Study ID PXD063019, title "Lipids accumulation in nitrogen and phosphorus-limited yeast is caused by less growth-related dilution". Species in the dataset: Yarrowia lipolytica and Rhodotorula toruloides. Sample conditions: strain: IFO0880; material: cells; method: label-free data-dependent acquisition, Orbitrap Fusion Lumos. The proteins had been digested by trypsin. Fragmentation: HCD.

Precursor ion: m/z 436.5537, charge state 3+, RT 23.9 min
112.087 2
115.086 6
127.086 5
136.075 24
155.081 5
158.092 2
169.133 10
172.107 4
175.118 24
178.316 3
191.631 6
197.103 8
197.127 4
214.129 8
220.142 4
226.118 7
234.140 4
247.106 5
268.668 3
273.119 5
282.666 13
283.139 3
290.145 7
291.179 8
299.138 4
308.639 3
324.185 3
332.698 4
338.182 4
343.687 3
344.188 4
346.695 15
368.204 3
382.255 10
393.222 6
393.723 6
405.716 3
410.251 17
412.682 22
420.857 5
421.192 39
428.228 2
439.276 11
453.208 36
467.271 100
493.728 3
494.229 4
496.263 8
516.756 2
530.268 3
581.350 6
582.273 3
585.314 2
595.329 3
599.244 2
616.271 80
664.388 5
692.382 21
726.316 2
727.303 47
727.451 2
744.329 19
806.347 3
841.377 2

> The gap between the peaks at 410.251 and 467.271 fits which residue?
The match is glycine (G): gap 57.020, residue mass 57.021.

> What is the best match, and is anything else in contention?
GRPVGPQYYDR
Match confidence: 99%

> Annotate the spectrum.
mz,ion
467.271,b5
616.271,y4
727.303,y5-17
421.192,y6^2+
453.208,y3
175.118,y1
136.075,immonium Y
412.682,y6-17^2+
692.382,b7
744.329,y5
410.251,b4
346.695,b7^2+
282.666,b6^2+
439.276,a5
169.133,internal PV-28
382.255,a4
214.129,b2
197.103,b2-17
290.145,y2
226.118,internal PQ
393.222,b4-17
155.081,internal GP
664.388,a7
127.086,internal GP-28
273.119,y2-17
338.182,b7-17^2+
234.140,b5^2+
197.127,internal PV
308.639,y4^2+
283.139,internal GPQ
726.316,y5-18
599.244,y4-17
428.228,b8^2+
841.377,y6
112.087,immonium R-17
158.092,y1-17

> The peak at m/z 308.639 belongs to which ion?
mz=308.639; ion=y4^2+; description=the last 4 residues (YYDR), charge 2+

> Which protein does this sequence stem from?
BY PROTMAP: gi|472584014|gb|EMS21630.1| aminocarboxymuconate-semialdehyde decarboxylase [Rhodosporidium toruloides NP11] gi|647400345|emb|CDR45740.1| RHTO0S11e03928g1_1 [Rhodosporidium toruloides] (FGENESH: predicted gene_3.151, A0A0K3C812, Rhodotorula toruloides), residues 59 to 69 (shared; other genes: 1).